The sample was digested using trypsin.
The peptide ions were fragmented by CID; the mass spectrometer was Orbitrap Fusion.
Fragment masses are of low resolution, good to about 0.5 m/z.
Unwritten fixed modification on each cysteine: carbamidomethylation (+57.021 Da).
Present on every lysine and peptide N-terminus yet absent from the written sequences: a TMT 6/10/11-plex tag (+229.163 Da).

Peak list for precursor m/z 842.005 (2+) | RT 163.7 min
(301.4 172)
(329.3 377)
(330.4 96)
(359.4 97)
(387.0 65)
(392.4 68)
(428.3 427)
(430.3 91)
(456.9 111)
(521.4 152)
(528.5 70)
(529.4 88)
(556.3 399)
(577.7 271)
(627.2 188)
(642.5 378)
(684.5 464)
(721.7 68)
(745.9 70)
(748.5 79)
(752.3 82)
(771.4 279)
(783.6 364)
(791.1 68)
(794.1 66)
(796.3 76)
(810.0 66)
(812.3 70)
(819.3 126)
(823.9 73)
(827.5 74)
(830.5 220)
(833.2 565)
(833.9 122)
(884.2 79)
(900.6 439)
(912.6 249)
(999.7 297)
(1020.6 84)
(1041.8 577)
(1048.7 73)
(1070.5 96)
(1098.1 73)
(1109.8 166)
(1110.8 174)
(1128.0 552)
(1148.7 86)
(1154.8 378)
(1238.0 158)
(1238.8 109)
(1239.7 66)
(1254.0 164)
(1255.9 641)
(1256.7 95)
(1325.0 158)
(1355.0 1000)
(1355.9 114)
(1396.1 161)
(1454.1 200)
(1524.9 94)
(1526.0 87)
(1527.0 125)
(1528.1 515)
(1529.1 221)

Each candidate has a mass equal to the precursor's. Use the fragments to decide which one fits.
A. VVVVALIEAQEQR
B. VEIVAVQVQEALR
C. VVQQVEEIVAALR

VVQQVEEIVAALR, option C. For the b and y ions, the match counts are 5 for A, 5 for B and 21 for C.

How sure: 0.99
Labelled peaks:
- a1, 301.4
- b1, 329.3
- y3, 359.4
- b2, 428.3
- y4, 430.3
- a3, 528.5
- y5, 529.4
- b3, 556.3
- y6, 642.5
- b4, 684.5
- y7, 771.4
- b5, 783.6
- parent-H2O++, 833.2
- parent-NH3++, 833.9
- y8, 900.6
- b6, 912.6
- y9, 999.7
- b7, 1041.8
- y10-H2O, 1109.8
- y10, 1128.0
- b8, 1154.8
- b9, 1254.0
- y11, 1255.9
- b10, 1325.0
- y12, 1355.0
- y12 iso1, 1355.9
- b11, 1396.1